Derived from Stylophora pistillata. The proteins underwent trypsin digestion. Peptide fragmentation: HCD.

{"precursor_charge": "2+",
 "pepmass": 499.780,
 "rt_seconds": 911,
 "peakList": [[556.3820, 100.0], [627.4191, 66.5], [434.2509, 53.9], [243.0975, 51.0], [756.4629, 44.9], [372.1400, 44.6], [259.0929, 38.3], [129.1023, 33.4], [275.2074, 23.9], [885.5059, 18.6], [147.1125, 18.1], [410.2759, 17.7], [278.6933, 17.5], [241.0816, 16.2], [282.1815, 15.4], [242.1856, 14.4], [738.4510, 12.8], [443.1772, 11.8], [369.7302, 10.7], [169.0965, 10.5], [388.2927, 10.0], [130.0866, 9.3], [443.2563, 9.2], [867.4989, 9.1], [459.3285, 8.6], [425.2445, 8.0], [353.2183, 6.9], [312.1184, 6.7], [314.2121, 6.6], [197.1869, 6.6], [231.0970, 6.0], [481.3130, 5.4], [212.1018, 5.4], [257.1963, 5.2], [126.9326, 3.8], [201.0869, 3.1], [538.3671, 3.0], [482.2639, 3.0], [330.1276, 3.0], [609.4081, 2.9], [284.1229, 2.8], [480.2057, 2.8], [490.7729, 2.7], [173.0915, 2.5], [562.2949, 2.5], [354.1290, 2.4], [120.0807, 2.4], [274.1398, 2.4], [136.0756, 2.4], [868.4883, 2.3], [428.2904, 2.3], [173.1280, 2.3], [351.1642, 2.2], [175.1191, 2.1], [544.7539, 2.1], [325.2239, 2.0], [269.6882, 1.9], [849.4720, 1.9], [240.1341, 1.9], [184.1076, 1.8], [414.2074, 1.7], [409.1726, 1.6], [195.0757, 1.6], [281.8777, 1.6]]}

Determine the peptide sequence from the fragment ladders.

The precursor is at m/z 499.780, its charge is 2+, and its neutral mass is 997.545 Da.

y-ion series, C-terminus onward, starting at 19.018 (water plus a proton):
y1 147.1125: +128.0947 = K
y2 275.2074: +128.0949 = K
y3 388.2927: +113.0853 = L/I
y4 459.3285: +71.0358 = A
y5 556.3820: +97.0535 = P
y6 627.4191: +71.0371 = A
y7 756.4629: +129.0438 = E
y8 885.5059: +129.0430 = E
Last y ion to MH+: 113.05 = A with the terminal +42.01

The b ladder begins at 1.007 (a proton) and is read from the N-terminus:
b2 243.0975: +242.0902 = a mass that would fit N + Q
b3 372.1400: +129.0425 = E
b4 443.1772: +71.0372 = A

The sequence assigned to this spectrum is [Acetyl]-AEEAPALKK, and its computed mass is 997.544 Da. These steps cannot tell L from I.

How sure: 0.99
Fragment matches: 129.1023 (y1-18) | 130.0866 (y1-17) | 147.1125 (y1) | 169.0965 (internal-AP) | 173.0915 (internal-EA-28) | 201.0869 (internal-EA) | 231.0970 (internal-EE-28) | 240.1341 (internal-APA) | 241.0816 (internal-EE-18) | 242.1856 (internal-LK) | 243.0975 (b2) | 257.1963 (y2-18) | 259.0929 (internal-EE) | 275.2074 (y2) | 278.6933 (y5^2) | 282.1815 (internal-PAL) | 312.1184 (internal-EEA-18) | 314.2121 (y6^2) | 330.1276 (internal-EEA) | 353.2183 (internal-APAL) | 354.1290 (b3-18) | 369.7302 (y7-18^2) | 372.1400 (b3) | 388.2927 (y3) | 410.2759 (internal-PALK) | 434.2509 (y8-18^2) | 443.1772 (b4) | 443.2563 (y8^2) | 459.3285 (y4) | 490.7729 (precursor-18^2) | 556.3820 (y5) | 627.4191 (y6) | 738.4510 (y7-18) | 756.4629 (y7) | 867.4989 (y8-18) | 885.5059 (y8)